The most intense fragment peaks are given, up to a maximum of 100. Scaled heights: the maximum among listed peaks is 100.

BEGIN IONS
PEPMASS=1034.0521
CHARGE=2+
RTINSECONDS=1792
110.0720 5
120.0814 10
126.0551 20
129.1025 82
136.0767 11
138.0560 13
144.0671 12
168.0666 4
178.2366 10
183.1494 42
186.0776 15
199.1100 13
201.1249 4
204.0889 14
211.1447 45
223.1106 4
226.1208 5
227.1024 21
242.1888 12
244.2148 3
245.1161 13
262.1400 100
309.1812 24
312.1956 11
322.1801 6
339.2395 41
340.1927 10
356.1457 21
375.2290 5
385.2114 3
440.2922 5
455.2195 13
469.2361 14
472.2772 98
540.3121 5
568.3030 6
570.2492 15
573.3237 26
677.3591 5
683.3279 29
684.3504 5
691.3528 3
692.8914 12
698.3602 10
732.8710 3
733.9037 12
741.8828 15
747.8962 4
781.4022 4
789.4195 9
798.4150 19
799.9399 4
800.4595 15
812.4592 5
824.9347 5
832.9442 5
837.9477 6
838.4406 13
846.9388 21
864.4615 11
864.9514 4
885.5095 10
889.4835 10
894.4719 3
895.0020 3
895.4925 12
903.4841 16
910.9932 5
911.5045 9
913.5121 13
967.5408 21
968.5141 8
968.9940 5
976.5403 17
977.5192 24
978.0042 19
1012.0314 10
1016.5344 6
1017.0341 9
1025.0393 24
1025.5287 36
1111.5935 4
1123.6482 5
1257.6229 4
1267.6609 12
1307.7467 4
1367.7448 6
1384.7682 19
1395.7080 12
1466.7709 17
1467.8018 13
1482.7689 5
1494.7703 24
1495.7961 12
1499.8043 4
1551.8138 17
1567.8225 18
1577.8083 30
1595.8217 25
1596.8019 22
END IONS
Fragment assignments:
- 262.1400: y(2) +KD
- 375.2290: y(3) +I
- 472.2772: y(4) +P
- 573.3237: y(5) +T
- 800.4595: y(8) +GAV
- 1384.7682: y(12)
- 692.8914: y(12)²⁺
- 1499.8043: y(13) +D
- 799.9399: y(14)²⁺ +V
- 864.4615: y(15)²⁺ +E
- 977.5192: y(17)²⁺ +PE
- 211.1447: b(2) +LP
- 340.1927: b(3) +E
- 469.2361: b(4) +E
- 568.3030: b(5) +V
- 683.3279: b(6) +D
- 1267.6609: b(10)
- 1395.7080: b(12) +GA
- 698.3602: b(12)²⁺
- 1494.7703: b(13) +V
- 747.8962: b(13)²⁺
- 1595.8217: b(14) +T
- 798.4150: b(14)²⁺
- 846.9388: b(15)²⁺ +P
- 903.4841: b(16)²⁺ +I
- 967.5408: b(17)²⁺ +K
- 245.1161: y(2)-NH3
- 911.5045: y(9)-NH3
- 1367.7448: y(12)-NH3
- 1482.7689: y(13)-NH3
- 741.8828: y(13)-NH3²⁺
- 968.5141: y(17)-H2O²⁺
- 968.9940: y(17)-NH3²⁺
- 322.1801: b(3)-H2O
- 1577.8083: b(14)-H2O
- 789.4195: b(14)-H2O²⁺
- 837.9477: b(15)-H2O²⁺
- 838.4406: b(15)-NH3²⁺
- 894.4719: b(16)-H2O²⁺
- 183.1494: a(2)
- 312.1956: a(3)
- 1567.8225: a(14)
- 1025.0393: prec-H2O²⁺
- 1025.5287: prec-NH3²⁺
- 199.1100: internal-TP
- 201.1249: internal-VT
- 227.1024: internal-PE
- 242.1888: internal-IK
- 339.2395: internal-PIK
- 356.1457: internal-PEE
- 440.2922: internal-TPIK
- 455.2195: internal-PEEV
Shortlist:
- LPEEVDWRNKGAVTPIKD, probability 0.99
Mass error: +4.8 ppm | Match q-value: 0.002 | Stretches of unproven order: W7-K10, G11-A12

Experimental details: Organism(s): Diaphorina citri. Which protease was used? None; the peptides were measured undigested. Instrument used: Orbitrap Fusion Lumos.